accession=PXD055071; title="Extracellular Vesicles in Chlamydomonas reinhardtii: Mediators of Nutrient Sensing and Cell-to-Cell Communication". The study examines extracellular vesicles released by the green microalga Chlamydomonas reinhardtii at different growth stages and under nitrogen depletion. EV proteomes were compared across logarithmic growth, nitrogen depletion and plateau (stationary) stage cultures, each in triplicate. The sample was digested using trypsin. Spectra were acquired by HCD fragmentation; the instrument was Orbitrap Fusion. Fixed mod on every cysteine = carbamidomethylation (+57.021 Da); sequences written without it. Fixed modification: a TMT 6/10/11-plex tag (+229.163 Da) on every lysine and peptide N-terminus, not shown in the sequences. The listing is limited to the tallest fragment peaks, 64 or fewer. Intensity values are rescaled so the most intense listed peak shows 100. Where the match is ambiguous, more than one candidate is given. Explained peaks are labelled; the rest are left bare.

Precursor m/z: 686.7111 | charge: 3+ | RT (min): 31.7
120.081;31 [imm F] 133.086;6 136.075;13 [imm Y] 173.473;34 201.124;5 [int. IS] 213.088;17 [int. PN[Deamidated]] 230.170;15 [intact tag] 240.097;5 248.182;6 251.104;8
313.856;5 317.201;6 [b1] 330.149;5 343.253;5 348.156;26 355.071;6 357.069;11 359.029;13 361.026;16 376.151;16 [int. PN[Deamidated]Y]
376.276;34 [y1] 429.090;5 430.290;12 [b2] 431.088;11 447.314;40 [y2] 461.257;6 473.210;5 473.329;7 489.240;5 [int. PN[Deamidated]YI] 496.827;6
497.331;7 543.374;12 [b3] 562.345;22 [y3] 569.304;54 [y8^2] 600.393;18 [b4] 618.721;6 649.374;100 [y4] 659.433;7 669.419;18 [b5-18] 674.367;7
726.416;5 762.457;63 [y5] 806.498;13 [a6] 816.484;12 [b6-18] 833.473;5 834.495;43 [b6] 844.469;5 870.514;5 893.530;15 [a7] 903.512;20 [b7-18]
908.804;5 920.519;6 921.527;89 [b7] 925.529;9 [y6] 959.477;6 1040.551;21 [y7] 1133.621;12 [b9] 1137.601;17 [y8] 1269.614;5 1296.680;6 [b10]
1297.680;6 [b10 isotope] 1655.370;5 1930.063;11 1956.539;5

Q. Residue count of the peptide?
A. Residue count: 15.

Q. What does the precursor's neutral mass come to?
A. 2057.111 Da = 3 × (m/z − 1.00728).

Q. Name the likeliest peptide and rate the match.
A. SLLGSFSPN[Deamidated]YISDAK, confident

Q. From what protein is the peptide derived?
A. Polycystin cation channel PKD1/PKD2 domain-containing protein (CHLRE_17g715300v5, A0A2K3CPX6), residues 1439 to 1453; number of other genes with the same peptide: 1.

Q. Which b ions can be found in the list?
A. b1, b2, b3, b4, b6, b7, b9 and b10.

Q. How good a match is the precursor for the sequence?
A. The calculated m/z is 686.7102, so the error is +1.4 ppm.